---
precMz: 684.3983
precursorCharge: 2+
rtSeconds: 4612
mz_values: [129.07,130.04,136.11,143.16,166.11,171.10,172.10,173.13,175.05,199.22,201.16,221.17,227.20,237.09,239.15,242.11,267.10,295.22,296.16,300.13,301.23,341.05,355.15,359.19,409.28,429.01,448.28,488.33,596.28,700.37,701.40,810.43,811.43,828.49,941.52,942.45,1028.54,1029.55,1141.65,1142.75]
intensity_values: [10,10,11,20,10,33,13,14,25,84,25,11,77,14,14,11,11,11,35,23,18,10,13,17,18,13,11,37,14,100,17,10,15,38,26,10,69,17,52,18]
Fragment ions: 175.05 y1, 199.22 a2, 227.20 b2, 359.19 y3, 409.28 b4-H2O, 488.33 y4, 700.37 y6, 701.40 y6 M+1, 810.43 y7-H2O, 811.43 y7-NH3, 828.49 y7, 941.52 y8, 942.45 y8 M+1, 1028.54 y9, 1029.55 y9 M+1, 1141.65 y10, 1142.75 y10 M+1
Shortlist: {"LIISLQPDEAIR": "secure"}
Error: +0.0 ppm
Backbone bonds with an ion: 8 of 11
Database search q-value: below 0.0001
From protein: Glucose-6-phosphate 1-dehydrogenase (zwf, A0QP90)
Observed mass: 1366.782 Da
Residues the ladder does not order: P7-D8, A10-I11

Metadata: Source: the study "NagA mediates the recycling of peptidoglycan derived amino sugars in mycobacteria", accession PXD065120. Species: Mycolicibacterium smegmatis. Recorded for this sample: material: whole cells; medium: Middlebrook 7H9; time: mid-exponential phase (OD600 0.8); genotype: nagA deletion mutant. Cleaved with trypsin. MS instrument: Orbitrap Fusion. Fragment masses are of low resolution, good to about 0.5 m/z.